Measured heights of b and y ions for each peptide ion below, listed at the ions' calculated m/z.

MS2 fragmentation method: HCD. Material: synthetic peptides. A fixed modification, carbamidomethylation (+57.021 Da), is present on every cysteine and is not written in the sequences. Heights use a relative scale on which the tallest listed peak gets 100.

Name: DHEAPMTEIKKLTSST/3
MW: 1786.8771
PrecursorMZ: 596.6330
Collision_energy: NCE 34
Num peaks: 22
104.05 15 imm M
120.07 95 y1
207.10 20 y2
253.09 100 b2
275.62 5 b5++
382.14 56 b3
391.66 3 b7++
439.27 9 y8++
453.17 70 b4
508.26 4 y5
550.23 16 b5
554.32 8 y10++
619.84 4 y11++
636.36 15 y6
640.82 5 b11++
668.36 27 y12++
681.27 14 b6
703.88 8 y13++
764.45 17 y7
768.40 7 y14++
877.54 6 y8
911.36 5 b8

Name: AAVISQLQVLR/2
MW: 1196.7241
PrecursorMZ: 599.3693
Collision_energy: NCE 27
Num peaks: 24
143.08 10 b2
175.12 8 y1
242.15 69 b3
288.20 10 y2
355.23 11 b4
378.74 1 y6++
387.27 11 y3
422.26 3 y7++
442.27 5 b5
478.80 9 y8++
515.33 20 y4
528.33 6 y9++
563.85 1 y10++
570.32 4 b6
628.41 22 y5
683.41 3 b7
756.47 20 y6
811.47 1 b8
843.50 100 y7
910.54 2 b9
956.59 44 y8
1023.62 1 b10
1055.66 5 y9
1126.69 1 y10

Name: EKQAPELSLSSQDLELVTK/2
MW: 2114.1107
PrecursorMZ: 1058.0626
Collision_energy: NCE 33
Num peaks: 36
147.11 16 y1
248.16 74 y2
258.14 55 b2
347.23 36 y3
386.20 100 b3
457.24 98 b4
460.31 44 y4
554.29 4 b5
589.36 22 y5
683.34 10 b6
702.44 32 y6
707.35 15 b13++
763.89 8 b14++
796.42 18 b7
817.47 19 y7
828.41 14 b15++
829.95 28 y15++
865.46 16 y16++
883.45 10 b8
929.49 2 y17++
934.49 2 b17++
945.53 12 y8
993.54 12 y18++
996.54 10 b9
1032.56 38 y9
1083.57 6 b10
1119.59 58 y10
1232.67 31 y11
1298.66 4 b12
1319.71 58 y12
1413.69 4 b13
1432.79 18 y13
1561.83 3 y14
1655.81 3 b15
1658.88 65 y15
1729.92 12 y16

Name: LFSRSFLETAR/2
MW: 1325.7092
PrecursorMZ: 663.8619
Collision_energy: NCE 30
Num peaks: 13
175.12 100 y1
261.16 14 b2
347.20 59 y3
476.25 12 y4
504.29 7 b4
533.79 10 y9++
589.33 14 y5
736.40 11 y6
823.43 49 y7
851.48 12 b7
980.52 85 b8
1081.57 14 b9
1152.60 35 b10

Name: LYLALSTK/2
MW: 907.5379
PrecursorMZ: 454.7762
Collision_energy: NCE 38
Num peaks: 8
147.11 100 y1
248.16 37 y2
277.15 58 b2
335.19 91 y3
448.28 29 y4
519.31 53 y5
632.40 74 y6
795.46 23 y7

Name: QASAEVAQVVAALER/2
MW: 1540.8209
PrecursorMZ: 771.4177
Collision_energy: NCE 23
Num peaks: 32
175.12 8 y1
200.10 33 b2
287.14 11 b3
304.16 16 y2
358.17 11 b4
417.25 22 y3
443.26 1 y8++
487.21 24 b5
488.28 31 y4
528.31 1 y10++
559.32 44 y5
586.28 30 b6
592.84 2 y11++
657.32 15 b7
658.39 53 y6
671.87 5 y13++
707.39 3 y14++
757.46 37 y7
785.38 11 b8
884.45 14 b9
885.52 48 y8
956.55 100 y9
983.52 11 b10
1054.55 8 b11
1055.62 43 y10
1125.59 5 b12
1184.66 20 y11
1238.67 3 b13
1255.70 12 y12
1342.73 26 y13
1367.72 1 b14
1413.77 2 y14

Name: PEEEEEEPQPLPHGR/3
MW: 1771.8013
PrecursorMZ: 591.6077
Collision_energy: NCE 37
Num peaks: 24
175.12 8 y1
185.10 3 y3++
227.10 29 b2
232.14 10 y2
233.63 13 y4++
290.17 1 y5++
338.70 3 y6++
356.15 30 b3
369.20 8 y3
451.25 2 y8++
466.25 95 y4
485.19 22 b4
579.34 7 y5
614.23 18 b5
676.39 100 y6
743.27 15 b6
804.45 3 y7
872.32 18 b7
901.50 10 y8
969.37 1 b8
1030.54 1 y9
1097.43 2 b9
1159.59 1 y10
1288.63 1 y11